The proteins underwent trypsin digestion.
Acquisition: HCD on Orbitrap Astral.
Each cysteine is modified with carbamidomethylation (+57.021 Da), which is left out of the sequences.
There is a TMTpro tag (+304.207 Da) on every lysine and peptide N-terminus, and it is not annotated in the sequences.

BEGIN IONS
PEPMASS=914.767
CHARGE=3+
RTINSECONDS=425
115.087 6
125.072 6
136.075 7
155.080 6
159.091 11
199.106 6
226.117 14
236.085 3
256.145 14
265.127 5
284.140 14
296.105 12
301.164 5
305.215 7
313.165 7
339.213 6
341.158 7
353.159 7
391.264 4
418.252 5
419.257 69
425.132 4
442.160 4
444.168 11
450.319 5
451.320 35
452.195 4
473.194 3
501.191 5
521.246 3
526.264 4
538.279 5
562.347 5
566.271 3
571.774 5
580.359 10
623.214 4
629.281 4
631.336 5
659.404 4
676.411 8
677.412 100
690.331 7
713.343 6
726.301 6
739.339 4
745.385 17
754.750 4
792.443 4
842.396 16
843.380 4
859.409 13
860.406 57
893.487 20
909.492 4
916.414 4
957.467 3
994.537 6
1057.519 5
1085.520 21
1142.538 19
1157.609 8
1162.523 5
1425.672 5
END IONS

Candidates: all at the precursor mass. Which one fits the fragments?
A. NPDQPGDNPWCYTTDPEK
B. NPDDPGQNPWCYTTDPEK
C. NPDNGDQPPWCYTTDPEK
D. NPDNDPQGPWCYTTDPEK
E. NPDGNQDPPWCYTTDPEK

NPDNDPQGPWCYTTDPEK (D). Count of matched b and y ions: 13 for A, 13 for B, 14 for C, 17 for D and 13 for E.

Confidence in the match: very strong
Peaks accounted for:
imm. Y: 136.075
internal GP: 155.080
imm. W: 159.091
internal PQ: 226.117
internal PW-CO: 256.145
internal PW: 284.140
cleaved tag: 305.215
y3++: 339.213
internal GPW: 341.158
a1: 391.264
b1: 419.257
internal PDND: 442.160
internal PWC: 444.168
y1: 451.320
internal GPWC: 501.191
y2-H2O: 562.347
internal PQGPW: 566.271
y2: 580.359
b3: 631.336
y3-H2O: 659.404
y3: 677.412
internal PQGPWC: 726.301
b4: 745.385
y4: 792.443
b5-H2O: 842.396
b5-NH3: 843.380
b5: 860.406
y5: 893.487
b6: 957.467
y6: 994.537
a7: 1057.519
b7: 1085.520
b8: 1142.538
y7: 1157.609
y17++: 1162.523
b10: 1425.672